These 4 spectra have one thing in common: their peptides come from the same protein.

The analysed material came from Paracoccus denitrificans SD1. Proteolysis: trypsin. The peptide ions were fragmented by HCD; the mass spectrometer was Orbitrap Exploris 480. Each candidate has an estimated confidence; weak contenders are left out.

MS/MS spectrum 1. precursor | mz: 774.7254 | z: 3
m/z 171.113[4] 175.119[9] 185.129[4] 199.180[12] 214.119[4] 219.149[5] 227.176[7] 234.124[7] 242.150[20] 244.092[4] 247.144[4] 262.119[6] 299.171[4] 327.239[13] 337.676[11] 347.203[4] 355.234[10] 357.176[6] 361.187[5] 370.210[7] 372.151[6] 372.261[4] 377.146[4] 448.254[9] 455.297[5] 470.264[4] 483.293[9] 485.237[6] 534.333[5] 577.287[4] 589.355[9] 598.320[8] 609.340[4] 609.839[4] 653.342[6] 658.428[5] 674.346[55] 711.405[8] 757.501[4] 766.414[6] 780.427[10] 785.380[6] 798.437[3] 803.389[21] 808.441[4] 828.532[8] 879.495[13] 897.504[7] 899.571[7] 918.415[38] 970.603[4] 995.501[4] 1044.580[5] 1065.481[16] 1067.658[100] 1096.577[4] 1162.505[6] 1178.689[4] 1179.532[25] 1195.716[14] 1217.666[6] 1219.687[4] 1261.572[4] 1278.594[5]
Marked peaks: y1 (175.119), a2 (199.180), internal-VN (214.119), internal-VF-CO (219.149), b2 (227.176), internal-NF-CO (234.124), internal-QD (244.092), internal-VF (247.144), internal-NF (262.119), a3 (327.239), y6^2 (337.676), y3 (347.203), b3 (355.234), internal-IQD (357.176), internal-FVN (361.187), internal-QDQ (372.151), internal-NFD (377.146), y4 (448.254), b4 (470.264), internal-IQDQ (485.237), b5 (598.320), y6 (674.346), b6 (711.405), b7-H2O (780.427), y7-H2O (785.380), b7 (798.437), y7 (803.389), b8-H2O (879.495), b8 (897.504), y8 (918.415), b9 (1044.580), y9 (1065.481), y10-NH3 (1162.505), y10 (1179.532), y11-NH3 (1261.572), y11 (1278.594)
Proposed sequence: IIQDQLSVFVNFDEPETATR (very strong)
Looks chimeric with: LAGLQPAAAVLVATVR [z=2] - b2 (185.129), b3 (242.150), b5 (483.293), y6 (658.428), y8 (828.532), y9 (899.571), y10 (970.603), y11 (1067.658), y12 (1195.716)

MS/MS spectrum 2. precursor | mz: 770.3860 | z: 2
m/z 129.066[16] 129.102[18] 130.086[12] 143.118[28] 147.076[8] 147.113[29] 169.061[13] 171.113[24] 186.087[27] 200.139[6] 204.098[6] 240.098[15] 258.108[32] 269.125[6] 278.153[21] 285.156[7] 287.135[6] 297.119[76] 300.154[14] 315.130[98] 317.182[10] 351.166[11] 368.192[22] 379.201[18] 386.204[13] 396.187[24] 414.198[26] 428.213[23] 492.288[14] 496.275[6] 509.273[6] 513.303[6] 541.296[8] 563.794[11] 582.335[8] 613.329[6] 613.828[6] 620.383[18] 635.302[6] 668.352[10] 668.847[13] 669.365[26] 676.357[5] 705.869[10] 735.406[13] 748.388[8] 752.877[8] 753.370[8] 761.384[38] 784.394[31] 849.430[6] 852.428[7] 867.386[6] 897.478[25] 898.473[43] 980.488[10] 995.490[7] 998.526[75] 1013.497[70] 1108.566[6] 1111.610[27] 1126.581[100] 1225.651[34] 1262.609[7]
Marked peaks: y1-H2O (129.102), y1-NH3 (130.086), y1 (147.113), b2-H2O (169.061), internal-GQ (186.087), y2 (278.153), internal-GQV (285.156), a3 (287.135), b3-H2O (297.119), b3 (315.130), y3 (379.201), a4 (386.204), b4-H2O (396.187), b4 (414.198), y4 (492.288), b5-H2O (509.273), y9^2 (563.794), y10^2 (613.329), y10^2+i (613.828), y5 (620.383), y11-H2O^2 (668.352), y11-NH3^2 (668.847), y12^2 (705.869), y6 (735.406), prec-H2O^2 (761.384), y7 (898.473), y8-H2O (995.490), y8 (1013.497), y9-H2O (1108.566), y9 (1126.581), y10 (1225.651)
Proposed sequence: EGQVLDYDKLTMK (very strong)
Looks chimeric with: GIEQITLDSGAGHLK [z=2] - b2 (171.113), b3 (300.154), b4 (428.213), b5 (541.296), y6 (582.335), y7 (669.365), y8 (784.394), y9 (897.478), y10 (998.526), y11 (1111.610)

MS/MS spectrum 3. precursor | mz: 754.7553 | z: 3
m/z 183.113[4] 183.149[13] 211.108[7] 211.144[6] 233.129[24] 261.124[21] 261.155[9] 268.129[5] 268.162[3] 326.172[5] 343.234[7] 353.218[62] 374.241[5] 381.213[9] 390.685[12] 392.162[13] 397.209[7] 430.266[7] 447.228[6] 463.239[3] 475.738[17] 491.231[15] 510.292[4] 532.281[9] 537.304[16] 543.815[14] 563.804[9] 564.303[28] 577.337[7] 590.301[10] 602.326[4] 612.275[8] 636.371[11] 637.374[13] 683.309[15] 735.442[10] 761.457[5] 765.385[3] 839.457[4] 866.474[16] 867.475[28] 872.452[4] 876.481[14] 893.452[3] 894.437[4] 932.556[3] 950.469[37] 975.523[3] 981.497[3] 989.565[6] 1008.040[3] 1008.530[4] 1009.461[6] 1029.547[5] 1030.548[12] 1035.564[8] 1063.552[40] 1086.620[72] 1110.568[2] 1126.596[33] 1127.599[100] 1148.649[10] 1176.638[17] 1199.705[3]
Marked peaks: internal-PID (326.172), y3 (343.234), b7^2 (390.685), internal-DAPI (397.209), y4 (430.266), b8^2 (447.228), b9^2 (475.738), internal-PIDAI (510.292), b10^2 (532.281), y10^2 (543.815), y5 (577.337), b5 (612.275), b6 (683.309), y7 (761.457), y8 (876.481), b8 (893.452), b9 (950.469), y9 (989.565), a10 (1035.564), b10 (1063.552), y10 (1086.620), a11 (1148.649), b11 (1176.638), y11 (1199.705)
Proposed sequence: NRPEDAPIGLIPIDAIFSPVK (very strong)

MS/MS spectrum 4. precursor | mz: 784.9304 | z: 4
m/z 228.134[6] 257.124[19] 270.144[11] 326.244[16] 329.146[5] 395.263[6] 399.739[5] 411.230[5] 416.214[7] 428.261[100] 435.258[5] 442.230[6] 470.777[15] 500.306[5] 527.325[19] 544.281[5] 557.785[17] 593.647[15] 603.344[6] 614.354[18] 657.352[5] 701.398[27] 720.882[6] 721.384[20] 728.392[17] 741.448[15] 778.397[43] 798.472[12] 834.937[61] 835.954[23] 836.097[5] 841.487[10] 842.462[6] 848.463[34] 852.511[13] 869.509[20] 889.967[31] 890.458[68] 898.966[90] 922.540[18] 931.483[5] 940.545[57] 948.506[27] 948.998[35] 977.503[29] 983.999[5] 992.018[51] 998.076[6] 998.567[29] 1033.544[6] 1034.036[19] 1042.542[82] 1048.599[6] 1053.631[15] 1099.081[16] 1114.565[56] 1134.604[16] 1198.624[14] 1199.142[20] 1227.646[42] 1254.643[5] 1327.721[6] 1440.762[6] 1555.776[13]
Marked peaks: internal-VQ (228.134), internal-QGA (257.124), b3 (326.244), internal-DNV (329.146), b4-H2O (395.263), y4-NH3 (411.230), internal-SSLQ (416.214), y4 (428.261), internal-IDNV (442.230), b5 (500.306), y5 (527.325), y10^2 (557.785), y6 (614.354), y7 (701.398), y13^2 (720.882), b7 (741.448), y14^2 (778.397), b8 (798.472), y15^2 (834.937), y8 (848.463), b9 (869.509), y16-H2O^2 (889.967), y16-NH3^2 (890.458), y16^2 (898.966), b10-H2O (922.540), b10 (940.545), y17^2 (948.506), y9 (977.503), y18^2 (992.018), y19-H2O^2 (1033.544), y19-NH3^2 (1034.036), y19^2 (1042.542), b11 (1053.631), y20^2 (1099.081), y10 (1114.565), y21^2 (1134.604), y23^2 (1198.624), y11 (1227.646), y13 (1440.762), y14 (1555.776)
Proposed sequence: VLLSSLQGAAITSVQIDNVLHEFSSVPGVR (very strong)

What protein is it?
DNA-directed RNA polymerase subunit alpha (rpoA, A1B052).

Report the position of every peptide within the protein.
VLLSSLQGAAITSVQIDNVLHEFSSVPGVR (49-78), NRPEDAPIGLIPIDAIFSPVK (160-180), EGQVLDYDKLTMK (191-203), IIQDQLSVFVNFDEPETATR (222-241).

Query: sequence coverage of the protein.
Sequence coverage: 84/338 residues, 25%.